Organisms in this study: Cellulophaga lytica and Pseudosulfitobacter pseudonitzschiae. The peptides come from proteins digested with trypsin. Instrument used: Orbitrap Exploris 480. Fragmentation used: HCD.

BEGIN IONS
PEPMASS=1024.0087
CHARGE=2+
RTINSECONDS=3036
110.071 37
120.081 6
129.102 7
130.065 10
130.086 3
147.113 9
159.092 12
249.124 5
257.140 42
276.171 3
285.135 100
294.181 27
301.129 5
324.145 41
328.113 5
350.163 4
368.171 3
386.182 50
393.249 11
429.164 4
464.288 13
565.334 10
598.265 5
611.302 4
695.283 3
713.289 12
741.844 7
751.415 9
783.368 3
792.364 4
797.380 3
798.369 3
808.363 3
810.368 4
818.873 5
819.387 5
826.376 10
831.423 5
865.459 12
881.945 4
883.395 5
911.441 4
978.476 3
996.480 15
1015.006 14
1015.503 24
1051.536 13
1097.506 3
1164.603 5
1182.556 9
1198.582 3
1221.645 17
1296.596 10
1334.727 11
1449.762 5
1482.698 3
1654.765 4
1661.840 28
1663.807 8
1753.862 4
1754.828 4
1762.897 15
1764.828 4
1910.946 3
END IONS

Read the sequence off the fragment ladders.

For the precursor at m/z 1024.0087 in charge state 2+, the neutral mass is 2046.003 Da.

y ions in order from the C-terminus, measured from water plus a proton (19.018):
y1 147.113: +128.095 = K
y2 294.181: +147.068 = F
y3 393.249: +99.068 = V
y4 464.288: +71.039 = A
y5 565.334: +101.046 = T
y6 751.415: +186.081 = W
y7 865.459: +114.044 = N
y8 1051.536: +186.077 = W
y10 1221.645: +170.109 = possibly A + V, or G + L/I
y11 1334.727: +113.082 = L/I
y12 1449.762: +115.035 = D
y14 1661.840: +212.078 = possibly D + P
y15 1762.897: +101.057 = T
Beyond the last y ion, up to the whole peptide (MH+): 284.11 = possibly F + H, or H + M(+15.99)

The b ladder begins at 1.007 (a proton) and is read from the N-terminus:
b2 285.135: +284.128 = possibly F + H
b3 386.182: +101.047 = T
b5 598.265: +212.083 = possibly D + P
b6 713.289: +115.024 = D
b7 826.376: +113.087 = L/I
b8 883.395: +57.019 = G
b9 996.480: +113.085 = L/I
b10 1182.556: +186.076 = W
b11 1296.596: +114.040 = N
b? 1654.765: +358.169 = residues not identified by this step
Remaining mass between the last b ion and MH+ - H2O: 374.23 = residues not identified by this step

Sequence with mass gaps: [284.128]T[212.083]DLGLWNWTAVFK. L is written for L/I.

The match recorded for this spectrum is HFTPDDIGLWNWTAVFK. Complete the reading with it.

HF weighs 284.127, for the gap of 284.128.
PD weighs 212.080, for the gap of 212.083.
Its calculated mass is 2046.000 Da, and the precursor gives 2046.003.

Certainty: high, 99%
Fragment ions: y1+ at 147.113, y2+ at 294.181, y3+ at 393.249, y4+ at 464.288, y5+ at 565.334, y6+ at 751.415, y7+ at 865.459, y8+ at 1051.536, y10+ at 1221.645, y11+ at 1334.727, y12+ at 1449.762, y14+ at 1661.840, y14++ at 831.423, y15+ at 1762.897, y15++ at 881.945, b2+ at 285.135, b3+ at 386.182, b5+ at 598.265, b6+ at 713.289, b7+ at 826.376, b8+ at 883.395, b9+ at 996.480, b10+ at 1182.556, b11+ at 1296.596, b12+ at 1482.698, b12++ at 741.844, b13++ at 792.364, b14+ at 1654.765, y1-H2O+ at 129.102, y1-NH3+ at 130.086, y2-H2O+ at 276.171, b3-H2O+ at 368.171, b6-H2O+ at 695.283, b7-H2O+ at 808.363, b9-H2O+ at 978.476, b13-H2O++ at 783.368, b14-H2O++ at 818.873, a2+ at 257.140, p-H2O++ at 1015.006, p-NH3++ at 1015.503, internal-FT at 249.124, internal-WN at 301.129, internal-PDD at 328.113, internal-TPDD at 429.164, internal-PDDIGL at 611.302, immonium H at 110.071, immonium F at 120.081, immonium W at 159.092